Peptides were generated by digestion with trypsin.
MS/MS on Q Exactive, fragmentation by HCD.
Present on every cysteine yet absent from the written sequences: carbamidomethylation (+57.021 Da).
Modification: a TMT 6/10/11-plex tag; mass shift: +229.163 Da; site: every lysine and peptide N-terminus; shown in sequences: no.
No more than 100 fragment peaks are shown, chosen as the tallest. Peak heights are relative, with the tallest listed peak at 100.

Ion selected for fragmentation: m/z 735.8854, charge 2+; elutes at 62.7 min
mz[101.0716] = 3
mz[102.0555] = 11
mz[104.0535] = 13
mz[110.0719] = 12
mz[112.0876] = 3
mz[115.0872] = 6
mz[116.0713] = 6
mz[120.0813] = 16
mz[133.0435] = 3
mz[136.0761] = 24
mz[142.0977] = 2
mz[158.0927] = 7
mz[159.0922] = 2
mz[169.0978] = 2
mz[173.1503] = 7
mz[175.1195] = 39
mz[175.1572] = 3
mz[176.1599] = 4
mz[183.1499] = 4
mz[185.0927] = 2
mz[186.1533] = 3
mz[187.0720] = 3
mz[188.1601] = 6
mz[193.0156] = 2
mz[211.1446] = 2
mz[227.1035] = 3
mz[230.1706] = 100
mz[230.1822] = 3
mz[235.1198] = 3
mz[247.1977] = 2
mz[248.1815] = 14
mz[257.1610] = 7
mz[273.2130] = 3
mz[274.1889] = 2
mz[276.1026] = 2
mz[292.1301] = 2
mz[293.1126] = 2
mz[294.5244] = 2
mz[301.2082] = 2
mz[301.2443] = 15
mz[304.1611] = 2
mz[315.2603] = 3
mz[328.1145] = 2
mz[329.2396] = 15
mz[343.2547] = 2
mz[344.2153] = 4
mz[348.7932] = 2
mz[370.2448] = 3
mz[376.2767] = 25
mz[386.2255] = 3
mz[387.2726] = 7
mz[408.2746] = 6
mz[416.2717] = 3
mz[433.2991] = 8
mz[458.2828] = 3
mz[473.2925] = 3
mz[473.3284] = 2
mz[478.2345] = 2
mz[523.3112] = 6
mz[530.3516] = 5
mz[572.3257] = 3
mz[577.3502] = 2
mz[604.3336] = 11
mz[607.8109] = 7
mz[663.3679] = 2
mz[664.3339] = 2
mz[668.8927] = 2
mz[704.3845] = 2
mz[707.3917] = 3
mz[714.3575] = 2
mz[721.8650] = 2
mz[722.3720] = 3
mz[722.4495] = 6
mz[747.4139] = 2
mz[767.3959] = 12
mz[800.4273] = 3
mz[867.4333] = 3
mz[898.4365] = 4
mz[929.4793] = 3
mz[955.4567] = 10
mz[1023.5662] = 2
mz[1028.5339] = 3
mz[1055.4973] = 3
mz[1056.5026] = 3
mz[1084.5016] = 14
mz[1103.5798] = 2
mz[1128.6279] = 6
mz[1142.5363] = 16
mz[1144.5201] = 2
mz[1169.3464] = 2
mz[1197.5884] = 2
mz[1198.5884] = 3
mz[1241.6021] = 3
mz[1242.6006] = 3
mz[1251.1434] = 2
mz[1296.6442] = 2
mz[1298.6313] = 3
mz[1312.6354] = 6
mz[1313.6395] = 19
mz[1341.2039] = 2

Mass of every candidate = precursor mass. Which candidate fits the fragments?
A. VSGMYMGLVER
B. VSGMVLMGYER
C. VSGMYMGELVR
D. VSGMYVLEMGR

C; VSGMYMGELVR. The b and y ions that match come to 14 for A, 10 for B, 17 for C and 11 for D.

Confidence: confident, 99%
Fragment assignments:
102.0555 → immonium E
104.0535 → immonium M
112.0876 → immonium R-NH3
136.0761 → immonium Y
158.0927 → y1-NH3
175.1195 → y1
230.1706 → tag ion
257.1610 → y2-NH3
274.1889 → y2
276.1026 → internal SGM
301.2443 → a1
329.2396 → b1
370.2448 → y3-NH3
387.2726 → y3
416.2717 → b2
473.2925 → b3
604.3336 → b4
704.3845 → y6
767.3959 → b5
867.4333 → y7
898.4365 → b6
955.4567 → b7
1055.4973 → y9
1056.5026 → a8
1084.5016 → b8
1142.5363 → y10
1197.5884 → b9
1198.5884 → b9 M+1
1296.6442 → b10